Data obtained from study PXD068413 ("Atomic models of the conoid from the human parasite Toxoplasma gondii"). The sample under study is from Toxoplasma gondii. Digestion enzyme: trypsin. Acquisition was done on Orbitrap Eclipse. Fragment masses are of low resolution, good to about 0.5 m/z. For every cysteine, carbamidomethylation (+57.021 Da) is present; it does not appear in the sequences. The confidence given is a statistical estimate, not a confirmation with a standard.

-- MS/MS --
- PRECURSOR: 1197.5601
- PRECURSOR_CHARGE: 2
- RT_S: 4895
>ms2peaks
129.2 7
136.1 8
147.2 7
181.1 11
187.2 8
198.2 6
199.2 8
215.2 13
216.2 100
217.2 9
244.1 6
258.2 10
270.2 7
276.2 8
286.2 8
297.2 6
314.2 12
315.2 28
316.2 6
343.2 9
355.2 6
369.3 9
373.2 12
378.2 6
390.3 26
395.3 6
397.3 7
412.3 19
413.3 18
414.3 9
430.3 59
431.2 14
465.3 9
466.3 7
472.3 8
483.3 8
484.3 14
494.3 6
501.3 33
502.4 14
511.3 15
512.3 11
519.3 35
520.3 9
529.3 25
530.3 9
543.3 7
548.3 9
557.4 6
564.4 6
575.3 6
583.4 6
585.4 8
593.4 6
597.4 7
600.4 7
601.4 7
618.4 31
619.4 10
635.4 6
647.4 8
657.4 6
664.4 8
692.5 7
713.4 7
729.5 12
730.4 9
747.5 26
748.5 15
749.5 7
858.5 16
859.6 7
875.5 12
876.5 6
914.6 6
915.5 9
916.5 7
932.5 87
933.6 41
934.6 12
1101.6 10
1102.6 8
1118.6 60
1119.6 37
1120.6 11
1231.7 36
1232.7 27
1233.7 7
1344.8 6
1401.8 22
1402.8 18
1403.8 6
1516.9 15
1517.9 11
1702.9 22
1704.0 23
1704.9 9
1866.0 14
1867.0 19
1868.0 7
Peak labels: 147.2 [y(1)]; 276.2 [y(2)]; 390.3 [y(3)]; 519.3 [y(4)]; 618.4 [y(5)]; 747.5 [y(6)]; 875.5 [y(7)]; 932.5 [y(8)]; 1118.6 [y(9)]; 1231.7 [y(10)]; 1344.8 [y(11)]; 1401.8 [y(12)]; 1516.9 [y(13)]; 1702.9 [y(15)]; 1866.0 [y(16)]; 216.2 [b(2)]; 315.2 [b(3)]; 430.3 [b(4)]; 529.3 [b(5)]; 692.5 [b(6)]; 129.2 [y(1)-H2O]; 258.2 [y(2)-H2O]; 373.2 [y(3)-NH3]; 600.4 [y(5)-H2O]; 729.5 [y(6)-H2O]; 858.5 [y(7)-NH3]; 914.6 [y(8)-H2O]; 915.5 [y(8)-NH3]; 1101.6 [y(9)-NH3]; 198.2 [b(2)-H2O]; 199.2 [b(2)-NH3]; 297.2 [b(3)-H2O]; 412.3 [b(4)-H2O]; 511.3 [b(5)-H2O]; 664.4 [a(6)]; 501.3 [a(5) or y(4)-H2O]; 136.1 [imm. Y]; 431.2 [b(4)+i]; 520.3 [y(4)+i]; 530.3 [b(5)+i]; 619.4 [y(5)+i]; 748.5 [y(6)+i]; 859.6 [y(7)-NH3+i]; 876.5 [y(7)+i]; 933.6 [y(8)+i]; 1102.6 [y(9)-NH3+i]; 1119.6 [y(9)+i]; 1232.7 [y(10)+i]; 1402.8 [y(12)+i]; 1517.9 [y(13)+i]; 1704.0 [y(15)+i]; 1867.0 [y(16)+i]
Peptide: SQVDVYGEDGLLWGQEVENEK
Probability correct: 0.99
PTMs: none
Calculated mass: 2393.1023 Da
Source protein: Uncharacterized protein (TGME49_227000, S8F125)
Residues: 573-593
Species: Toxoplasma gondii
Precursor neutral mass: 2393.106 Da